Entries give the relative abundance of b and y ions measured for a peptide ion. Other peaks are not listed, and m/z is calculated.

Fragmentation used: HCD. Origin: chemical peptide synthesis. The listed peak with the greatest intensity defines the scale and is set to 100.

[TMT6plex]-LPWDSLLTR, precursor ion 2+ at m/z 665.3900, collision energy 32
175.12 15 y1
276.17 2 y2
343.25 74 b1
389.25 1 y3
440.31 1 b2
494.27 5 y8++
589.37 45 y5
626.39 2 b3
704.39 4 y6
741.41 32 b4
828.45 6 b5
890.47 4 y7
941.53 11 b6
987.53 100 y8
1054.61 7 b7
1155.66 6 b8

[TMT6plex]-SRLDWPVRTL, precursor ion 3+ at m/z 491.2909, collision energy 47
132.10 4 y1
233.15 3 y2
237.16 27 b2++
293.70 1 b3++
317.20 6 b1
351.21 100 b4++
389.25 5 y3
443.74 1 y7++
444.25 19 b5++
473.30 6 b2
488.32 8 y4
492.78 10 b6++
542.31 3 b7++
585.37 24 y5
586.39 8 b3
701.41 6 b4
771.45 13 y6
886.48 2 y7
887.49 3 b5

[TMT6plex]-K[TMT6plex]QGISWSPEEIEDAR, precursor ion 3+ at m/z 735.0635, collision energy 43
175.12 27 y1
246.16 100 y2
294.22 5 b1++
358.25 10 b2++
361.18 8 y3
386.76 28 b3++
443.30 15 b4++
486.82 21 b5++
490.23 3 y4
579.86 6 b6++
587.43 8 b1
603.31 8 y5
623.37 9 b7++
715.49 4 b2
732.35 6 y6
736.42 4 b9++
772.51 6 b3
800.94 2 b10++
861.39 4 y7
885.59 4 b4
958.45 9 y8
972.62 5 b5
1045.48 4 y9
1231.56 2 y10
1318.59 2 y11

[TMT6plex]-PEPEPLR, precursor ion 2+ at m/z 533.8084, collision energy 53
175.12 100 y1
288.20 4 y2
327.22 2 b1
385.26 45 y3
456.27 64 b2
514.30 2 y4
553.32 7 b3
611.35 19 y5
682.36 14 b4

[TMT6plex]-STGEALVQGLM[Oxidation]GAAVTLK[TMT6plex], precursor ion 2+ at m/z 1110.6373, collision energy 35
317.20 16 b1
376.28 91 y1
418.25 13 b2
475.27 8 b3
489.36 35 y2
590.41 64 y3
604.31 49 b4
675.35 78 b5
689.48 26 y4
760.51 20 y5
788.44 96 b6
831.55 12 y6
887.50 100 b7
888.57 40 y7
1015.56 61 b8
1035.61 16 y8
1072.58 37 b9
1185.67 34 b10
1205.71 16 y10
1332.70 8 b11
1333.77 18 y11
1432.84 12 y12
1460.76 7 b13
1531.80 8 b14
1545.92 5 y13
1630.87 8 b15
1731.91 4 b16

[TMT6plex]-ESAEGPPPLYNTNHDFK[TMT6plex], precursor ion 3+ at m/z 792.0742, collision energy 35
359.21 9 b1
376.28 17 y1
388.22 7 y4++
445.24 2 y5++
446.24 9 b2
495.76 1 y6++
517.28 19 b3
523.34 38 y2
552.79 2 y7++
638.37 25 y3
646.32 20 b4
703.35 100 b5
739.39 2 y10++
775.43 12 y4
787.91 3 y11++
800.40 15 b6
836.44 2 y12++
889.47 7 y5
897.45 5 b7
926.44 1 b15++
990.52 6 y6
994.50 1 b8
1104.56 6 y7
1107.59 9 b9
1267.63 5 y8
1270.65 2 b10
1380.71 2 y9
1384.69 2 b11
1477.76 4 y10
1574.82 3 y11

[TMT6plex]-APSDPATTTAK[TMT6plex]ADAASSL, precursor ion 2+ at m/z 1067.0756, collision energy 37
301.21 67 b1
398.26 3 b2
485.29 5 b3
600.32 100 b4
750.43 7 b11++
768.41 2 b6
785.95 3 b12++
843.46 21 b13++
869.46 1 b7
878.98 6 b14++
914.50 5 b15++
916.98 1 y17++
958.01 3 b16++
970.50 1 b8
991.56 6 y8
1001.53 2 b17++
1062.60 4 y9
1071.55 1 b9
1142.59 1 b10
1163.65 4 y10
1264.69 3 y11
1365.74 2 y12
1533.83 13 y14
1832.94 1 y17

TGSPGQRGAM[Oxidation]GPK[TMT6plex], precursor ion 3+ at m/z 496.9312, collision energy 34
159.08 29 b2
237.17 7 y2++
246.11 13 b3
265.68 3 y3++
339.20 2 y4++
376.28 6 y1
473.33 12 y2
481.28 4 y7++
530.35 15 y3
545.31 18 y8++
573.82 48 y9++
622.34 100 y10++
665.86 13 y11++
694.37 11 y12++

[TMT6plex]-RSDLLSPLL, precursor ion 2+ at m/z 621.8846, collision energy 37
132.10 14 y1
245.19 25 y2
342.24 54 y3
351.21 37 b4++
386.27 7 b1
407.75 32 b5++
429.27 18 y4
451.27 88 b6++
473.30 8 b2
499.80 88 b7++
556.34 80 b8++
588.33 39 b3
701.41 26 b4
814.50 25 b5
901.53 100 b6
1111.67 5 b8